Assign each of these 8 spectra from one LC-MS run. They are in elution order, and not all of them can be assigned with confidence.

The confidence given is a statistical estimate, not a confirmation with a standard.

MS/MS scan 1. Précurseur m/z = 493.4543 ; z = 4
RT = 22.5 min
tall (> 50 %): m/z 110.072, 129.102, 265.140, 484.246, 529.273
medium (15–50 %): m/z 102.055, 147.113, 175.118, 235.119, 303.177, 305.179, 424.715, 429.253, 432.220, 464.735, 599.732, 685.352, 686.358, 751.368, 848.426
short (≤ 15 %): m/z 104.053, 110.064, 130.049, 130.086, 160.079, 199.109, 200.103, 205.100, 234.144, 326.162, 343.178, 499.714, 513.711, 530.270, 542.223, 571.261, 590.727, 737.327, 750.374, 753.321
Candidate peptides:
1. KEGDHS[Formyl]SQEGDEDPEQR: 15%
2. KEGDHSS[Formyl]QEGDEDPEQR: 15%
3. something unlisted: 70%
Localization is not certain.
Explained peaks (best match):
y1	175.118
y2	303.177
y3	432.220
y4	529.273
y4++	265.140
b9++	513.711
b10++	542.223
b11++	599.732
b11-H2O++	590.727
imm. E	102.055
imm. H	110.072

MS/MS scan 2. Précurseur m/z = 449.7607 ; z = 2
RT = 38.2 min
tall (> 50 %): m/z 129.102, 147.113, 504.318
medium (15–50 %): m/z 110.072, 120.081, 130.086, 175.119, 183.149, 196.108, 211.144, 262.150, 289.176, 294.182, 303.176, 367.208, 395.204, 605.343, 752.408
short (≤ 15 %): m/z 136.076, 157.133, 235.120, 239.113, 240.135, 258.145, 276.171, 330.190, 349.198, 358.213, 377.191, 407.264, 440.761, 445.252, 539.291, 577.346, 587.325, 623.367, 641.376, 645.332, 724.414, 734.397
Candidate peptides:
1. [Formyl]-KTHPLFK: 45%
2. K[Formyl]THPLFK: 40%
3. something unlisted: 15%
Localization is not certain.
Explained peaks (best match):
y1	147.113
y2	294.182
y3	407.264
y4	504.318
y5	641.376
b2	258.145
b3	395.204
b5	605.343
b5++	303.176
b6	752.408
y1-NH3	130.086
y2-H2O	276.171
y6-H2O	724.414
b2-H2O	240.135
b3-H2O	377.191
b5-H2O	587.325
b6-H2O	734.397
a1	129.102
a3	367.208
a5	577.346
internal-PL-CO	183.149
internal-PL	211.144
internal-HP	235.120
internal-TH	239.113
internal-PLF	358.213
imm. H	110.072
imm. F	120.081

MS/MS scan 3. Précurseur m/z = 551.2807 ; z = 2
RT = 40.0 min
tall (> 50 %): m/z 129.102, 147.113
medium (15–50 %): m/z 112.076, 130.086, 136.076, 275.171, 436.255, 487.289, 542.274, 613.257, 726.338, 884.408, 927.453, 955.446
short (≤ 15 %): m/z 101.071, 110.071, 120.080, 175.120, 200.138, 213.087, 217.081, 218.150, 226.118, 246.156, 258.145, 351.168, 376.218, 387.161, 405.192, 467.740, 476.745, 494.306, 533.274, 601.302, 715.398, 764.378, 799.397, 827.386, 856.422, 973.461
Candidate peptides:
1. [Formyl]-SDRPELTGAK: 75%
2. S[Formyl]DRPELTGAK: 10%
Localization is not certain.
Explained peaks (best match):
y1	147.113
y2	218.150
y3	275.171
y4	376.218
y7	715.398
y8++	436.255
b3	387.161
b5	613.257
b6	726.338
b7	827.386
b8	884.408
b9	955.446
y1-H2O	129.102
y1-NH3	130.086
y2-H2O	200.138
y3-NH3	258.145
b7-H2O++	405.192
a7	799.397
a9	927.453
prec-H2O++	542.274

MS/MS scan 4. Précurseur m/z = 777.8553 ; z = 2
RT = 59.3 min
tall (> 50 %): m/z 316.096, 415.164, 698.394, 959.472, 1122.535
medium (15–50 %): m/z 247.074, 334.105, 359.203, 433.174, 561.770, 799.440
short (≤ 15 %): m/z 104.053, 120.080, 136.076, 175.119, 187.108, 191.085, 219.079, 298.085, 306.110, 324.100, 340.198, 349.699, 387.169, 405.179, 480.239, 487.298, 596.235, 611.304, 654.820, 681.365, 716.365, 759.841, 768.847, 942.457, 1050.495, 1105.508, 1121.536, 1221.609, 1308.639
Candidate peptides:
1. [Formyl]-SMSVYC[Carbamidomethyl]TPNKPSR: 80%
2. S[Formyl]MSVYC[Carbamidomethyl]TPNKPSR: 10%
Localization is not certain.
Explained peaks (best match):
y1	175.119
y3	359.203
y4	487.298
y6	698.394
y6++	349.699
y7	799.440
y8	959.472
y8++	480.239
y9	1122.535
y9++	561.770
y10	1221.609
y10++	611.304
y11	1308.639
y11++	654.820
b2	247.074
b3	334.105
b4	433.174
b5	596.235
y6-NH3	681.365
y9-NH3	1105.508
b3-H2O	316.096
b4-H2O	415.164
a2	219.079
a3	306.110
a4	405.179
prec-H2O++	768.847
internal-SV	187.108
internal-YC[Carbamidomethyl]	324.100
internal-PNK	340.198
imm. M	104.053
imm. Y	136.076

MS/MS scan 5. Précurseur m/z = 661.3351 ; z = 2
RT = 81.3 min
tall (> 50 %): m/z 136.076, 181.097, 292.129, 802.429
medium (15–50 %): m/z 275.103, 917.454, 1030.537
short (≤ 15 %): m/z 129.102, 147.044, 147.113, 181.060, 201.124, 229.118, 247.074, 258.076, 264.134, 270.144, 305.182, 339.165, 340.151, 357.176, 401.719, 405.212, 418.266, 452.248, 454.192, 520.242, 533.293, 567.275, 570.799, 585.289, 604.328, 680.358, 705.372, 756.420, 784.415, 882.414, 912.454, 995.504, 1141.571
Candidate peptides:
1. YQLDPTAS[Formyl]ISAK: 90%
PTMs: formylation on S8
Explained peaks:
y1	147.113
y3	305.182
y4	418.266
y5	533.293
y6	604.328
y7	705.372
y8	802.429
y8++	401.719
y9	917.454
y10	1030.537
b2	292.129
b3	405.212
b4	520.242
y1-H2O	129.102
y2-NH3	201.124
y8-H2O	784.415
y11-NH3	1141.571
y11-H2O++	570.799
b2-NH3	275.103
a2	264.134
internal-LD	229.118
internal-PTA	270.144
internal-QLD	357.176
internal-PTAS[Formyl]IS	585.289
imm. Y	136.076

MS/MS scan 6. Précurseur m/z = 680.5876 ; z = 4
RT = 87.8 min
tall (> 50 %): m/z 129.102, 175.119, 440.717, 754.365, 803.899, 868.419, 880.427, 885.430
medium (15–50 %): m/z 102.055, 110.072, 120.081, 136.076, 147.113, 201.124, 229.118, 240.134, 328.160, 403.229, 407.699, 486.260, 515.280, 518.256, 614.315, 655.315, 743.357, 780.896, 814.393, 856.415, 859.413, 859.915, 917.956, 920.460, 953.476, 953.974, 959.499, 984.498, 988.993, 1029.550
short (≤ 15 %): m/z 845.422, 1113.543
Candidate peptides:
1. KEIDQEAAVEVS[Formyl]QLRDPQHDLDR: 85%
2. something unlisted: 15%
PTMs: formylation on S12
Explained peaks:
y1	175.119
y3	403.229
y4	518.256
y5	655.315
y5++	328.160
y7	880.427
y7++	440.717
y12++	754.365
y13++	803.899
y14++	868.419
y15++	917.956
y16++	953.476
y17++	988.993
b4	486.260
b5	614.315
b6	743.357
b7	814.393
b7++	407.699
b8	885.430
b9	984.498
b10	1113.543
b16++	920.460
y14-H2O++	859.413
y14-NH3++	859.915
b2-H2O	240.134
internal-ID-CO	201.124
internal-ID	229.118
imm. E	102.055
imm. H	110.072
y16++ isotope	953.974

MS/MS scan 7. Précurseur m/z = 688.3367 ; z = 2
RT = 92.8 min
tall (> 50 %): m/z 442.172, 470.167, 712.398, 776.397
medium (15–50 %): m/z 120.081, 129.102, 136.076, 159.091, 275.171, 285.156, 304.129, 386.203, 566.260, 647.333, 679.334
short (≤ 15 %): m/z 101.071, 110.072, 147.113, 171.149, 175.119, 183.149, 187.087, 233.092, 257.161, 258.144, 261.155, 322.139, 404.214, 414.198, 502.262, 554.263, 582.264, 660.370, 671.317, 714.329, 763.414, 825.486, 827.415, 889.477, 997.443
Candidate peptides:
1. QN[Deamidated]GWLPISAM[Oxidation]NK: 98%
PTMs: deamidation on N2 and oxidation on M10
Explained peaks:
y1	147.113
y2	261.155
y5	566.260
y7	776.397
y8	889.477
y1-H2O	129.102
y5-CH4SO	502.262
y7-CH4SO	712.398
y8-CH4SO	825.486
b4-NH3	470.167
b5-H2O	582.264
a1	101.071
imm. W	159.091

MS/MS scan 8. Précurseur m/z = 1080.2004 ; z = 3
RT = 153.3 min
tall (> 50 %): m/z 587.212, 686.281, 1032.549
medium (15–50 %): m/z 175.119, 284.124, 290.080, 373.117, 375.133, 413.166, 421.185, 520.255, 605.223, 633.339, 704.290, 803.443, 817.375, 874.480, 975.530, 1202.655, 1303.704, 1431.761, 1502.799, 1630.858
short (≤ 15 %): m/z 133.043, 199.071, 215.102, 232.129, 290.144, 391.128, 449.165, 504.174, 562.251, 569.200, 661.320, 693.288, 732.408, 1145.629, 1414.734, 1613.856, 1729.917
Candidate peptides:
1. [Formyl]-SVC[Carbamidomethyl]ETVLMDFDALVQAQTGLGTAAVIVMDR: 80%
2. S[Formyl]VC[Carbamidomethyl]ETVLMDFDALVQAQTGLGTAAVIVMDR: 10%
Localization is not certain.
Explained peaks (best match):
y1	175.119
y2	290.144
y3	421.185
y4	520.255
y5	633.339
y6	732.408
y7	803.443
y8	874.480
y9	975.530
y10	1032.549
y11	1145.629
y12	1202.655
y13	1303.704
y14	1431.761
y15	1502.799
y16	1630.858
y17	1729.917
b2	215.102
b3	375.133
b4	504.174
b5	605.223
b6	704.290
b7	817.375
y14-NH3	1414.734
b5-H2O	587.212
b6-H2O	686.281
internal-C[Carbamidomethyl]E	290.080
internal-C[Carbamidomethyl]ET-H2O	373.117
internal-C[Carbamidomethyl]ET	391.128
internal-DFDA	449.165
imm. C(cam)	133.043

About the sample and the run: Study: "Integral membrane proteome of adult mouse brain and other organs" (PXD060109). The sample originates from Mus musculus. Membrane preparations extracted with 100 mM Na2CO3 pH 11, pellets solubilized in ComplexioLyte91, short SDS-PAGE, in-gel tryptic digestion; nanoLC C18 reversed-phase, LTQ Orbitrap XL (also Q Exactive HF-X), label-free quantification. Experimental condition: genotype: wild type; material: heart; extract: integral membrane fraction (carbonate-extracted); time: adult. Protease used: trypsin.